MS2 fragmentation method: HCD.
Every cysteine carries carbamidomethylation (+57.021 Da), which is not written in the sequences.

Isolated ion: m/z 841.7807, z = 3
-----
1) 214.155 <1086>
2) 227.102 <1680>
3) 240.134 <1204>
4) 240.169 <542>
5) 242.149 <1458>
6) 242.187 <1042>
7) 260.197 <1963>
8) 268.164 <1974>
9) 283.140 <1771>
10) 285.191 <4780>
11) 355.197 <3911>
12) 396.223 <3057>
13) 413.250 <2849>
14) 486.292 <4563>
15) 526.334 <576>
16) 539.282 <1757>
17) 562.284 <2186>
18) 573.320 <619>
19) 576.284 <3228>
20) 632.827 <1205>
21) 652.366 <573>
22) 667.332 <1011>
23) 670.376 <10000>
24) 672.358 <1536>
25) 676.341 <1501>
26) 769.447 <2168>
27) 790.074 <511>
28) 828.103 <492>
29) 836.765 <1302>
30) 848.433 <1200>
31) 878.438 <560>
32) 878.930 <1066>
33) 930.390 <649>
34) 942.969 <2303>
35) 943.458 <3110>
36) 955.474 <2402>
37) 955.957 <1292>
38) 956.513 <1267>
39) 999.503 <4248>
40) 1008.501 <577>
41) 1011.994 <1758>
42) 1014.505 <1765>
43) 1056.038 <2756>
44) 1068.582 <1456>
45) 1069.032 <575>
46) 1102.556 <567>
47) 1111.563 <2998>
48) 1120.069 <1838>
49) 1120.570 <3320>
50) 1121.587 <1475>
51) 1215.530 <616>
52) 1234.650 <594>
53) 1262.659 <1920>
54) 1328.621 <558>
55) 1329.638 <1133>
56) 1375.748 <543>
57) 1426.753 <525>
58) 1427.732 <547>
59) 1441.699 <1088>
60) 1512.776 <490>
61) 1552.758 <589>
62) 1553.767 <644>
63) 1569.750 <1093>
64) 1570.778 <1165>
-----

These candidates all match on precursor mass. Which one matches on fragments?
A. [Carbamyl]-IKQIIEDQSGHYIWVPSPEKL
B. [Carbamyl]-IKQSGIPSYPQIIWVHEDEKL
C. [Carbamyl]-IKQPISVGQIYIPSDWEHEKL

[Carbamyl]-IKQIIEDQSGHYIWVPSPEKL, candidate A.

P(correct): 98%
Assignments:
y6 670.376
b2 285.191
y4 486.292
y17^2+ 999.503
int(PEK) 355.197
y19^2+ 13C 1120.570
b3-NH3 396.223
y19-NH3^2+ 1111.563
b3 413.250
y18^2+ 1056.038
y16^2+ 942.969
y7 769.447
b2-NH3 268.164
y2 260.197
y19^2+ 1120.069
int(PSPEK) 539.282
int(PE) 227.102
int(QI) 242.149
int(QI-CO) 214.155
y2-H2O 242.187
y5 573.320
b4 526.334
y6-H2O 652.366
y15^2+ 878.438
y13 1512.776